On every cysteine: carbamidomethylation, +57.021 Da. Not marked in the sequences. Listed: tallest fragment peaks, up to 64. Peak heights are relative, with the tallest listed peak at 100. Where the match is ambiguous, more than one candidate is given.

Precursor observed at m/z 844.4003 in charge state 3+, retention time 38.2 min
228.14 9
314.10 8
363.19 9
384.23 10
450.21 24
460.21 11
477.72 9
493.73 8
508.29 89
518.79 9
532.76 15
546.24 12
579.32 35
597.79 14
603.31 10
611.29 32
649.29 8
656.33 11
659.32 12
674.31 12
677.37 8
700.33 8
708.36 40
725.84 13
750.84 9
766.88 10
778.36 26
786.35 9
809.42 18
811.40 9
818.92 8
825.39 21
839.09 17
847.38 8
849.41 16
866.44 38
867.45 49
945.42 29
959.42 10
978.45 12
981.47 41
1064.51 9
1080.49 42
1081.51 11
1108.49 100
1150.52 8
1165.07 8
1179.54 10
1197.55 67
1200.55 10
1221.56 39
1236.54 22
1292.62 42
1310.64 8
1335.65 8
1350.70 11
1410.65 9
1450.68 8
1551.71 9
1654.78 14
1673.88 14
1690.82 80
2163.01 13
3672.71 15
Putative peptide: MAGIYHNSAYIIDTDGTEAGLYR
How sure: very strong
Other possibilities: none
Modifications: none
Precursor mass error: -0.3 ppm
Intensity explained: 55%
Cleavages seen: 11 of 22
Protein: Acyltransferase (BKM63_15175, A0A1J7BQR1)
Location: 95-117
Observed mass: 2530.179 Da
Marked peaks: y4 = 508.29; y10-H2O 2+ = 532.76; b10-NH3 2+ = 546.24; y5 = 579.32; b11 2+ = 611.29; b12-NH3 2+ = 659.32; y6 = 708.36; b14-H2O 2+ = 766.88; y7 = 809.42; y8-NH3 = 849.41; y8 = 866.44; b9 = 945.42; y9 = 981.47; y10-H2O = 1064.51; a10 = 1080.49; b10 = 1108.49; y21 2+ = 1165.07; y11-H2O = 1179.54; y11 = 1197.55; b11 = 1221.56; y12-H2O = 1292.62; y12 = 1310.64

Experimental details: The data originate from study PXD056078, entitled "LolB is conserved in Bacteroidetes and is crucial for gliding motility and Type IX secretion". Sample: Flavobacterium johnsoniae. Digested with trypsin. Source instrument: timsTOF Pro.